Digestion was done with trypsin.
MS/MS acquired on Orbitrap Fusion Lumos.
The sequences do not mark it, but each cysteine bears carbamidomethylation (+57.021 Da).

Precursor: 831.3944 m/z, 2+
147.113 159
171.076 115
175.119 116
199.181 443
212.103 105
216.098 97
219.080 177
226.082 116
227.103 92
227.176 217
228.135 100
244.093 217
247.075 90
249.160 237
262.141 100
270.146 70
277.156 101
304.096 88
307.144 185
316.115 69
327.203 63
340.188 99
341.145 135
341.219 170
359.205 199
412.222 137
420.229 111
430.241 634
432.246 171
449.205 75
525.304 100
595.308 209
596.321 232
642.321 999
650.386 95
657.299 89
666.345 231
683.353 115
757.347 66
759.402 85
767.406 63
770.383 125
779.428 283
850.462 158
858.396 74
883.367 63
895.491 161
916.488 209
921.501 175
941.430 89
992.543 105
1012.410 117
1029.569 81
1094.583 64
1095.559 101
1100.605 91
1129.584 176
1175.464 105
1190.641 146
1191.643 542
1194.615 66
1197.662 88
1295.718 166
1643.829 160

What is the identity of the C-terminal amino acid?
Lysine, K.

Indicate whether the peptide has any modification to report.
Nope.

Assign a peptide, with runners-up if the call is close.
1) DMGEEAIHEYLNIK	almost certain, 99%

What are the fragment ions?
{"y1": 147.11, "a2": 219.08, "b2": 247.08, "b3": 304.10, "y5": 650.39, "y6": 779.43, "b8": 883.37, "y7": 916.49, "b9": 1012.41, "y8": 1029.57, "y9": 1100.61, "b10": 1175.46}

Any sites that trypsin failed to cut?
Missed sites: 0.

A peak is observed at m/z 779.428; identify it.
The ion observed at m/z 779.428 is y6. It represents the last 6 residues (EYLNIK), charge 1+.